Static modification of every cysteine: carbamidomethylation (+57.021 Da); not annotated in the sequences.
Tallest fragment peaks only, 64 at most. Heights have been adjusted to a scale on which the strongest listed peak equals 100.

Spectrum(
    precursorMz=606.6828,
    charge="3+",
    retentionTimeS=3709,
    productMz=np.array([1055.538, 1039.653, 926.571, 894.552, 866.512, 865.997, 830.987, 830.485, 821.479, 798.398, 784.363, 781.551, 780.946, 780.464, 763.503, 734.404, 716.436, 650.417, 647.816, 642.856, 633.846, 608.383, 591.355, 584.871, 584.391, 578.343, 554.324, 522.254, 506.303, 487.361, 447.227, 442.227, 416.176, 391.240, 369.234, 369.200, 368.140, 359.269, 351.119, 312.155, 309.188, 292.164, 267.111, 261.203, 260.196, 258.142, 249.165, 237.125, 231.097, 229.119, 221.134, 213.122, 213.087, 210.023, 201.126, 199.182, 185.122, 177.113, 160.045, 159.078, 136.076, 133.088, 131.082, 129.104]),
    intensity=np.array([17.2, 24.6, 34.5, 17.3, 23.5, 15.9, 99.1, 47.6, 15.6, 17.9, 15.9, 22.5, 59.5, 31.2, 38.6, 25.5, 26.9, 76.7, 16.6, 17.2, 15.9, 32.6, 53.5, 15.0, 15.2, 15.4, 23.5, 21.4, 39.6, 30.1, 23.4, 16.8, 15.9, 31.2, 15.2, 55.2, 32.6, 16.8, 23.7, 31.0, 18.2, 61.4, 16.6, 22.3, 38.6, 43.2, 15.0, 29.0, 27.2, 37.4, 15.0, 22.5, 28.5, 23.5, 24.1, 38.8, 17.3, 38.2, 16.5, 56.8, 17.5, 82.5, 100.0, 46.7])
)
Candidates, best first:
1. SAVETYKLYIYKVLK [0.99]
Chemical formula: C88H140N18O23
Explained intensity: 34%
Cleavages seen: 11 of 14
Measured neutral mass: 1817.027 Da
Order taken from the database: T5-K7, L14-K15
Assigned peaks:
y2 260.196
y3 359.269
y4 487.361
y5 650.417
y6 763.503
y7 926.571
y8 1039.653
y11^2 716.436
y12^2 780.946
y13^2 830.485
y14^2 865.997
b2 159.078
b3 258.142
b9 1055.538
y13-H2O^2 821.479
a2 131.082
ETYK internal 522.254
immonium Y 136.076

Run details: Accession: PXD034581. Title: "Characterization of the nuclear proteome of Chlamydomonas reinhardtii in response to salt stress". The sample is from Chlamydomonas reinhardtii. The proteins were cleaved with trypsin. Instrument | maXis.